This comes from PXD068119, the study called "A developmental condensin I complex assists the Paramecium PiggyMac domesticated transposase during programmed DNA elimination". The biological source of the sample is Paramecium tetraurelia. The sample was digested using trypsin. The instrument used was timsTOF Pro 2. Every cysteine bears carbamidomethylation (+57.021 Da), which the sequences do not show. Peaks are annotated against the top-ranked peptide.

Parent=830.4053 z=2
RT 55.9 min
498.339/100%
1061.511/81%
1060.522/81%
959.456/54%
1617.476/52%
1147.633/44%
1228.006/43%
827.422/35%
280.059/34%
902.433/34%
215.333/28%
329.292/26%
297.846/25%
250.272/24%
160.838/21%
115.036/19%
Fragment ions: y(4) at 498.339 | y(7) at 902.433 | y(8) at 959.456 | y(9) at 1060.522
Candidate: VDNSALTGECDPLLR
Confidence: 90%
Formula: C68H114N20O26S; Calculated mass: 1658.7934 Da; Error: +1.6 ppm; Matched intensity: 38%; Precursor neutral mass: 1658.796 Da